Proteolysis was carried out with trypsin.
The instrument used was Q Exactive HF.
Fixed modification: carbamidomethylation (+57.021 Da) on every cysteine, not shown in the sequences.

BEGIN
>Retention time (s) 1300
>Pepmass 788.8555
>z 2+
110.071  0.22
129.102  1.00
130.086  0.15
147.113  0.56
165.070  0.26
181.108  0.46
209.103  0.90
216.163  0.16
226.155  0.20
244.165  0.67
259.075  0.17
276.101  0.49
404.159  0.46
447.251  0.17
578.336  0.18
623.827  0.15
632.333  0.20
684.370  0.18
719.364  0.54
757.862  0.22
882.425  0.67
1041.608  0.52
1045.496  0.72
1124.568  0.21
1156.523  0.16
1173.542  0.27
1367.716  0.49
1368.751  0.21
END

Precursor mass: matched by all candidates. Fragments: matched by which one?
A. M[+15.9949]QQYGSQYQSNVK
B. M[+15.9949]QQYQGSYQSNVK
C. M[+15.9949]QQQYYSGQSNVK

C; M[+15.9949]QQQYYSGQSNVK. How many b and y ions match? 5 for A, 6 for B and 9 for C.

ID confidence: 99%
Interpreted peaks: y1-H2O (129.102); y1-NH3 (130.086); y1 (147.113); b2-NH3 (259.075); b2 (276.101); b3 (404.159); y4 (447.251); y6 (632.333); y7 (719.364); y8 (882.425); y9 (1045.496); y10-NH3 (1156.523); y10 (1173.542)